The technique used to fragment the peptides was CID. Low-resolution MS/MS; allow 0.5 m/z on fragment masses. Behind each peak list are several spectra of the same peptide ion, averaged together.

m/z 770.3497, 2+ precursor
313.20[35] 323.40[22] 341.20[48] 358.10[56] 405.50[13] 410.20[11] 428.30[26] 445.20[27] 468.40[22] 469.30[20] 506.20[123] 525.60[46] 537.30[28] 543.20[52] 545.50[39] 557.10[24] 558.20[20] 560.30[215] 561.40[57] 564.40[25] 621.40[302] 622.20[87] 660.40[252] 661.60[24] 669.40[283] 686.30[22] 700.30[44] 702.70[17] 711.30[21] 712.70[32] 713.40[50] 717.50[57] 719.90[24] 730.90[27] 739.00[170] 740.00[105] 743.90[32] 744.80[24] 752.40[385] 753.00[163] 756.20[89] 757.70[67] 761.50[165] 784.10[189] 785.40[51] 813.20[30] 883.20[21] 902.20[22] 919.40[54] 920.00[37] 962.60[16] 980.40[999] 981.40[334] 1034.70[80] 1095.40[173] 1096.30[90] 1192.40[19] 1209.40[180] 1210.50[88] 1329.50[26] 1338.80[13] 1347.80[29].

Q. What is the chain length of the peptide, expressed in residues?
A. 13 residues in total.

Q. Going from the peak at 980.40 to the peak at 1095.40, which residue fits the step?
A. Peak-to-peak difference 115.00; matches aspartate (D), residue mass 115.03.

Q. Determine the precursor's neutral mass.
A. The expression (m/z − 1.00728) × 2 evaluates to 1538.685 Da.

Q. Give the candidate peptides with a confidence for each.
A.
1) TTQNDPVYDTTER, probability 99%

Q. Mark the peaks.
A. {"313.20": "b3-H2O", "428.30": "b4-NH3", "445.20": "b4", "506.20": "y4", "543.20": "b5-NH3", "560.30": "b5", "561.40": "b5 M+1", "621.40": "y5", "660.40": "y11-H2O^2", "669.40": "y11^2", "719.90": "y12^2", "756.20": "b7", "761.50": "prec-H2O^2", "784.10": "y6", "902.20": "b8-NH3", "919.40": "b8", "980.40": "y8", "981.40": "y8 M+1", "1095.40": "y9", "1096.30": "y9 M+1", "1209.40": "y10", "1210.50": "y10 M+1"}

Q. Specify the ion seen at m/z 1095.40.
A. At m/z 1095.40: y9, corresponding to the last 9 residues (DPVYDTTER), charge 1+.

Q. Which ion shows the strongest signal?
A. The annotation at m/z 980.40 is y8, which stands for the last 8 residues (PVYDTTER), charge 1+.